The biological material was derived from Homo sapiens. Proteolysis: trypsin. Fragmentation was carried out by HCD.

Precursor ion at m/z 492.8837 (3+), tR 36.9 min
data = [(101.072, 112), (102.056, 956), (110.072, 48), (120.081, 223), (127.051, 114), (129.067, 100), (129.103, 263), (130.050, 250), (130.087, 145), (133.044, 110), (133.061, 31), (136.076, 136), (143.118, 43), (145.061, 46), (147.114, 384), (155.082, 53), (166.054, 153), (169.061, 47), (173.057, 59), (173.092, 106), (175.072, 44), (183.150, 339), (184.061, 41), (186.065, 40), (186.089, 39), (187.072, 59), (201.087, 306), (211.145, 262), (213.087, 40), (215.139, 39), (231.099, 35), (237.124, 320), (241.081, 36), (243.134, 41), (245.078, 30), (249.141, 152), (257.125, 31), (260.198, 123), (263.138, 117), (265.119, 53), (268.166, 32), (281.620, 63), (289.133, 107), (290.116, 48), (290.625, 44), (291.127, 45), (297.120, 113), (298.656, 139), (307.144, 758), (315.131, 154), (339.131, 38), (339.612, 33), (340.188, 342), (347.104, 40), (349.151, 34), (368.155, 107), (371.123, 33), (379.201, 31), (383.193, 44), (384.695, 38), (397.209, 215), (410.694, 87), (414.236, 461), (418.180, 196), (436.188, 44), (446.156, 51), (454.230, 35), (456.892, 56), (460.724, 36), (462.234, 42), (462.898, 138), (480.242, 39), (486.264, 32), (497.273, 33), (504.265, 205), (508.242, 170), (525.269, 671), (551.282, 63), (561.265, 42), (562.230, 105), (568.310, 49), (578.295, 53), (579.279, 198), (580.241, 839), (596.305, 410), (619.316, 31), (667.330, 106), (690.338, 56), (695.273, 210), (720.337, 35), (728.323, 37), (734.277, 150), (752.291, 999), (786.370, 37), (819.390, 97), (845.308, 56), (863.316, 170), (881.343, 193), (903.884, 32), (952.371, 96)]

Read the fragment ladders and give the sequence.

The precursor at m/z 492.8837, charge 3+, has a neutral mass of 1475.629 Da.

y ions: C-terminus first, starting mass water plus a proton (19.018):
y1 147.114: +128.096 = K
y2 307.144: +160.030 = C(+57.02)
y3 436.188: +129.044 = E
y5 580.241: +144.053 = perhaps G + S (order unknown)
y6 695.273: +115.032 = D
y7 752.291: +57.018 = G
y8 881.343: +129.052 = E
y9 952.371: +71.028 = A
Whole peptide (MH+) minus the last y ion: 524.27 = a stretch of undetermined residues

b series read N-terminus first; origin at a proton (1.007):
b2 211.145: +210.138 = perhaps L/I + P (order unknown)
b3 340.188: +129.043 = E
b4 397.209: +57.021 = G
b5 525.269: +128.060 = Q
b6 596.305: +71.036 = A

These steps get as far as <gap 210.138>EGQAEGD<gap 144.053>EC[Carbamidomethyl]K, leaving the gaps open.

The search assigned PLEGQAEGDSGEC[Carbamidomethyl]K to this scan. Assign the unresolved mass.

PL accounts for the 210.138 gap (calc. 210.137).
SG accounts for the 144.053 gap (calc. 144.053).
Peptide mass: 1475.620 Da (calculated).

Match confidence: firm
Assignments: imm. Q at 101.072, imm. E at 102.056, int SG-H2O at 127.051, y1-H2O at 129.103, y1-NH3 at 130.087, imm. C(cam) at 133.044, int SG at 145.061, y1 at 147.114, int EG-H2O at 169.061, int GD at 173.057, int AE-CO at 173.092, a2 at 183.150, int GQ at 186.089, int EG at 187.072, int AE at 201.087, b2 at 211.145, int LE-CO at 215.139, int LE at 243.134, int GQA at 257.125, y5-H2O^2+ at 281.620, y2-H2O at 289.133, y2-NH3 at 290.116, y5^2+ at 290.625, int EGQ-H2O at 297.120, y2 at 307.144, int EGQ at 315.131, y6-H2O^2+ at 339.131, b3 at 340.188, int GEC[Carbamidomethyl] at 347.104, b4-H2O at 379.201, b4 at 397.209, y3-H2O at 418.180, y3 at 436.188, a5 at 497.273, b5-NH3 at 508.242, b5 at 525.269, y5-H2O at 562.230, a6 at 568.310, b6-H2O at 578.295, b6-NH3 at 579.279, y5 at 580.241, b6 at 596.305, y6 at 695.273, y7-H2O at 734.277, y7 at 752.291, y8-H2O at 863.316, y8 at 881.343, y9 at 952.371